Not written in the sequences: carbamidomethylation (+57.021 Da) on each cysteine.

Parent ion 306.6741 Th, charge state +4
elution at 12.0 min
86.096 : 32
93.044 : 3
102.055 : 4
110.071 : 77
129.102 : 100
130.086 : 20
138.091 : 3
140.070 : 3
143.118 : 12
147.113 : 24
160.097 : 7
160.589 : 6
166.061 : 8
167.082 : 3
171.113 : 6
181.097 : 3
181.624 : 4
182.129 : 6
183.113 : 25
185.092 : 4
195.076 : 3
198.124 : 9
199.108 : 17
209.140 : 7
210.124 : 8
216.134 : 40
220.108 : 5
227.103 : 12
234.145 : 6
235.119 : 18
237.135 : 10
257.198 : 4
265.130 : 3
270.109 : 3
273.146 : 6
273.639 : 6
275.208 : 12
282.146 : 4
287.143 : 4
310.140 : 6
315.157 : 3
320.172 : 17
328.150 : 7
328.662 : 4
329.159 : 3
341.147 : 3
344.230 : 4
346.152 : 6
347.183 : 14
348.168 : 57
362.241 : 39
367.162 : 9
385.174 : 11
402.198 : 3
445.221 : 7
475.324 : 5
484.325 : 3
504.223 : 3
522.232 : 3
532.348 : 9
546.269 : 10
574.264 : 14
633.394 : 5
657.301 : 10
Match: QVHPETGISKK (confidence 0.99)
Mods: none | Monoisotopic mass: 1222.6670 Da | Mass error: +0.3 ppm | Share of listed intensity explained: 76% | Cleavages seen: 6 of 10 | Precursor neutral mass: 1222.667 Da | Residues the ladder does not order: Q1-E5
Identified fragments:
86.096 : 32 imm. L/I
93.044 : 3 unassigned
102.055 : 4 imm. E
110.071 : 77 imm. H
129.102 : 100 y1-H2O
130.086 : 20 y1-NH3
138.091 : 3 unassigned
140.070 : 3 unassigned
143.118 : 12 int GI-CO
147.113 : 24 y1
160.097 : 7 unassigned
160.589 : 6 unassigned
166.061 : 8 unassigned
167.082 : 3 unassigned
171.113 : 6 int GI
181.097 : 3 unassigned
181.624 : 4 y3++
182.129 : 6 unassigned
183.113 : 25 unassigned
185.092 : 4 unassigned
195.076 : 3 unassigned
198.124 : 9 int SK-H2O
199.108 : 17 int PE-CO
209.140 : 7 int VH-CO
210.124 : 8 b2-H2O
216.134 : 40 int SK
220.108 : 5 unassigned
227.103 : 12 int PE
234.145 : 6 unassigned
235.119 : 18 int HP
237.135 : 10 int VH
257.198 : 4 y2-H2O
265.130 : 3 unassigned
270.109 : 3 unassigned
273.146 : 6 unassigned
273.639 : 6 unassigned
275.208 : 12 y2
282.146 : 4 unassigned
287.143 : 4 b5-H2O++
310.140 : 6 int PET-H2O
315.157 : 3 unassigned
320.172 : 17 unassigned
328.150 : 7 int PET
328.662 : 4 unassigned
329.159 : 3 unassigned
341.147 : 3 unassigned
344.230 : 4 y3-H2O
346.152 : 6 unassigned
347.183 : 14 b3-H2O
348.168 : 57 b3-NH3
362.241 : 39 y3
367.162 : 9 unassigned
385.174 : 11 int PETG
402.198 : 3 unassigned
445.221 : 7 b4-NH3
475.324 : 5 y4
484.325 : 3 unassigned
504.223 : 3 unassigned
522.232 : 3 unassigned
532.348 : 9 y5
546.269 : 10 unassigned
574.264 : 14 b5-NH3
633.394 : 5 y6
657.301 : 10 unassigned

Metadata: Sample species: Toxoplasma gondii ME49. The protease used was trypsin. The experiment used Orbitrap Eclipse as its mass spectrometer.